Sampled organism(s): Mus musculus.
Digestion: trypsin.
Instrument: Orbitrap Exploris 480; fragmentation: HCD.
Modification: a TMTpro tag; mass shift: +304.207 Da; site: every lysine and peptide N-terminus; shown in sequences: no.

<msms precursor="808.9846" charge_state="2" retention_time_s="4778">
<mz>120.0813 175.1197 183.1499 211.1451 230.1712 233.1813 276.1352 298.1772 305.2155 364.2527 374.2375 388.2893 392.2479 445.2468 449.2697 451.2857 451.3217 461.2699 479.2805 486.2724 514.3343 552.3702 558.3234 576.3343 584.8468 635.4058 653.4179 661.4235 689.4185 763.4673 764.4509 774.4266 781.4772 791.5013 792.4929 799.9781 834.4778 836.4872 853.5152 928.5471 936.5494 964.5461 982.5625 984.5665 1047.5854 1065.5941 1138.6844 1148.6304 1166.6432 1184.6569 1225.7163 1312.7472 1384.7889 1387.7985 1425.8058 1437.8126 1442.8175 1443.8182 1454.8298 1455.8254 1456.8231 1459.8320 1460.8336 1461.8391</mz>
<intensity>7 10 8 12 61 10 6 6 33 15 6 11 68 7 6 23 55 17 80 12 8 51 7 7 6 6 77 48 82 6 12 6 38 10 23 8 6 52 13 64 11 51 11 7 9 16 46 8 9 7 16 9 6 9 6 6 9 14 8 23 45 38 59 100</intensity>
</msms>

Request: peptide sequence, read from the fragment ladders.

A precursor at m/z 808.9846 with charge 2+ means a neutral mass of 1615.955 Da.

y ladder as read from the C-terminus, with water plus a proton (19.018) as the base:
y1 451.3217: +432.3039 = K(+304.21)
y2 552.3702: +101.0485 = T
y3 653.4179: +101.0477 = T
y4 781.4772: +128.0593 = Q
y5 928.5471: +147.0699 = F
y7 1138.6844: +210.1373 = a gap that fits L/I + P (order open)
y8 1225.7163: +87.0319 = S
Between the last y ion and the whole peptide (MH+): 391.25 = S with the terminal +304.21

b ladder from the N-terminus, baseline proton = 1.007:
b1 392.2479: +391.2406 = S with the terminal +304.21
b2 479.2805: +87.0326 = S
b3 576.3343: +97.0538 = P
b4 689.4185: +113.0842 = L/I
b5 836.4872: +147.0687 = F
b6 964.5461: +128.0589 = Q
b7 1065.5941: +101.0480 = T
b8 1166.6432: +101.0491 = T
Between the last b ion and the whole peptide (MH+ - H2O): 432.31 = K(+304.21)

Matched peptide: SSPIFQTTK. Calculated mass: 1615.943 Da. The steps do not tell L from I, so the letters chosen there are not shown by the ladders.

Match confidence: 99%
Matched peaks:
| m/z | ion |
|---|---|
| 120.0813 | imm(F) |
| 183.1499 | internal PI-CO |
| 211.1451 | internal PI |
| 276.1352 | internal FQ |
| 298.1772 | internal SPI |
| 305.2155 | cleaved tag |
| 364.2527 | a1 |
| 392.2479 | b1 |
| 445.2468 | internal SPIF |
| 451.2857 | a2 |
| 451.3217 | y1 |
| 461.2699 | b2-H2O |
| 479.2805 | b2 |
| 486.2724 | internal PIFQ |
| 552.3702 | y2 |
| 558.3234 | b3-H2O |
| 576.3343 | b3 |
| 635.4058 | y3-H2O |
| 653.4179 | y3 |
| 661.4235 | a4 |
| 689.4185 | b4 |
| 763.4673 | y4-H2O |
| 764.4509 | y4-NH3 |
| 781.4772 | y4 |
| 799.9781 | prec-H2O++ |
| 836.4872 | b5 |
| 928.5471 | y5 |
| 936.5494 | a6 |
| 964.5461 | b6 |
| 1047.5854 | b7-H2O |
| 1065.5941 | b7 |
| 1138.6844 | y7 |
| 1148.6304 | b8-H2O |
| 1166.6432 | b8 |
| 1225.7163 | y8 |